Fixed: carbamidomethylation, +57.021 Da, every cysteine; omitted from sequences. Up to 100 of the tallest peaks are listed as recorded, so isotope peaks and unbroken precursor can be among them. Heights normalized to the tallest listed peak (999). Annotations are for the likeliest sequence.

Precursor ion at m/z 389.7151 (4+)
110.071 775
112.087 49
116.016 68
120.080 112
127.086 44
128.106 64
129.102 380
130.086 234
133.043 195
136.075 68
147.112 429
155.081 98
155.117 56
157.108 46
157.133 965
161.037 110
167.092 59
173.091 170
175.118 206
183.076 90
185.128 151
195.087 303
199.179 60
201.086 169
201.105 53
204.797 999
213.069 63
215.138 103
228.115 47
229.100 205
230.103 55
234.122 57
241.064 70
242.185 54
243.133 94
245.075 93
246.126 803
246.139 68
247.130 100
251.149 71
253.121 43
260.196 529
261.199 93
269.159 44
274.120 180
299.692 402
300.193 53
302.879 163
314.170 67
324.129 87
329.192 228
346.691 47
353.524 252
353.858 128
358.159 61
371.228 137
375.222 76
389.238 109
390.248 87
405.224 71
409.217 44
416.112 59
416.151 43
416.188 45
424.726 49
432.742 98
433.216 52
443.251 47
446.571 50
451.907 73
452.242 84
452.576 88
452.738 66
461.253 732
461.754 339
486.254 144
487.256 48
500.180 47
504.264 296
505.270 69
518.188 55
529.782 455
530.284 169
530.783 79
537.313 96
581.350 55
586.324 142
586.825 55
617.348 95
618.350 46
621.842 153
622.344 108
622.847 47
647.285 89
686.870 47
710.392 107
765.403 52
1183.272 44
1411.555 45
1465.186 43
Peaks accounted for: 175.118 is y1 | 329.192 is y3 | 299.692 is y5++ | 432.742 is y7++ | 461.253 is y8++ | 529.782 is y9++ | 353.524 is y9+++ | 586.324 is y10++ | 621.842 is y11++ | 185.128 is b2 | 314.170 is b3 | 346.691 is b7++ | 157.108 is y1-H2O | 581.350 is y5-NH3 | 710.392 is y6-NH3 | 452.242 is y8-H2O++ | 452.738 is y8-NH3++ | 157.133 is a2 | 324.129 is internal-GHE | 110.071 is immonium H | 112.087 is immonium R-NH3 | 300.193 is y5++ isotope | 353.858 is y9+++ isotope | 461.754 is y8++ isotope | 530.284 is y9++ isotope | 530.783 is y9++ 2nd isotope | 586.825 is y10++ isotope | 622.344 is y11++ isotope | 622.847 is y11++ 2nd isotope
Best candidate: AIEALHGHELRPGR (almost certain)
Modifications: none
Matched intensity: 41%
Measured neutral mass: 1554.831 Da

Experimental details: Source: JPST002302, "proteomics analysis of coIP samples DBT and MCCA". The sample was prepared from Mus musculus. Recorded for this sample: treatment: anti-DBT antibody pull-down. Peptides were produced with trypsin as the protease. Tandem mass spectra were obtained on Q Exactive by means of HCD fragmentation.